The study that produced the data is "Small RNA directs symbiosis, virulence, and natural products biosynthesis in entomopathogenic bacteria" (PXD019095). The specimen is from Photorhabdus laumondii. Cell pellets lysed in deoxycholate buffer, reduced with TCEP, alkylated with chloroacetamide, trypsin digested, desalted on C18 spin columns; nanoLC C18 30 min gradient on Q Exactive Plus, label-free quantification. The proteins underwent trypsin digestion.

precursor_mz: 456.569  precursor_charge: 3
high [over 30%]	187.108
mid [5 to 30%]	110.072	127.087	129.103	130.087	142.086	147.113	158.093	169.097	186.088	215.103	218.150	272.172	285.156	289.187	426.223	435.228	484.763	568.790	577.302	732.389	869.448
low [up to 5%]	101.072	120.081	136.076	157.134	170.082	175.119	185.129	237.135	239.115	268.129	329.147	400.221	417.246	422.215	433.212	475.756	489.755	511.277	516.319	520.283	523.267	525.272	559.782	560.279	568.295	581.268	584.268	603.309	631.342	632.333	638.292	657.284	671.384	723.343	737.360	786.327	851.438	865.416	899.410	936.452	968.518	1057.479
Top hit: DVNAVHTDVQAAK
Confidence: 99%
PTMs: none | Molecular formula: C57H94N18O21 | Calculated monoisotopic mass: 1366.6841 Da | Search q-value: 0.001 | Protein: Major outer membrane lipoprotein Lpp (lpp, Q7N3U8) | Measured neutral mass: 1366.685 Da
Matched peaks: 147.113 = y1 | 218.150 = y2 | 289.187 = y3 | 417.246 = y4 | 516.319 = y5 | 631.342 = y6 | 732.389 = y7 | 869.448 = y8 | 435.228 = y8(2+) | 968.518 = y9 | 484.763 = y9(2+) | 520.283 = y10(2+) | 577.302 = y11(2+) | 215.103 = b2 | 329.147 = b3 | 737.360 = b7 | 129.103 = y1-H2O | 130.087 = y1-NH3 | 400.221 = y4-NH3 | 851.438 = y8-H2O | 426.223 = y8-H2O(2+) | 475.756 = y9-H2O(2+) | 511.277 = y10-H2O(2+) | 568.295 = y11-H2O(2+) | 568.790 = y11-NH3(2+) | 187.108 = a2 | 158.093 = int(NA-CO) | 186.088 = int(NA) | 237.135 = int(VH) | 239.115 = int(HT) | 285.156 = int(VNA) | 422.215 = int(NAVH) | 101.072 = Q immonium | 110.072 = H immonium